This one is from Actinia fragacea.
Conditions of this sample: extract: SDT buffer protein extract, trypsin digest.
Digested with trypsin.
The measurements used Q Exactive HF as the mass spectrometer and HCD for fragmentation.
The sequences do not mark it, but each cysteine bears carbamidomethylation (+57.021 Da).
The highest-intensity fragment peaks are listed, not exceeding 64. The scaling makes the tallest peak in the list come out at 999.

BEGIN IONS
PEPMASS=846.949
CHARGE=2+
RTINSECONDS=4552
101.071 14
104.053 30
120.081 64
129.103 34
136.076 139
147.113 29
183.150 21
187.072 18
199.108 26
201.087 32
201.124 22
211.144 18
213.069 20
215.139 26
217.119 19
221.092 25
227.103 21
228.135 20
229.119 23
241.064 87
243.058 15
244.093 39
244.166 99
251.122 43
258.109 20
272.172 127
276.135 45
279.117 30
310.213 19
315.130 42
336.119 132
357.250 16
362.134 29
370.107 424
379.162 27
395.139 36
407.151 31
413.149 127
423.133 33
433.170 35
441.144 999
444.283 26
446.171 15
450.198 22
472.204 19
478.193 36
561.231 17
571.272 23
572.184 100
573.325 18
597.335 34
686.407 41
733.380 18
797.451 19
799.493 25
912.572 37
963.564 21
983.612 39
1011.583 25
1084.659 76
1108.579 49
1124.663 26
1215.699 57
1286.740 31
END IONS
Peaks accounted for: 147.113 y1 +K; 244.166 y2 +P; 357.250 y3 +L; 444.283 y4 +S; 573.325 y5 +E; 686.407 y6 +L; 799.493 y7 +I; 912.572 y8 +L; 983.612 y9 +A; 1084.659 y10 +T; 1215.699 y11 +M; 1286.740 y12 +A; 221.092 b2 +YG; 336.119 b3 +D; 478.193 b5 +AA; 129.103 y1-H2O; 450.198 a5; 244.093 internal GDA; 258.109 internal DAA; 315.130 internal GDAA; 104.053 immonium M; 136.076 immonium Y
Match: YGDAAMTALILESLPK
Confidence in the match: secure
Modified residues: none | Formula: C76H125N17O24S | Calculated mass: 1691.8804 Da | Matched intensity: 26% | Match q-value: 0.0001 | Source protein: Flotillin-2a-like (LOC116288931, A0A6P8H8U5) | Protein positions: 351-366 | Residues whose order the peaks leave open: Y1-G2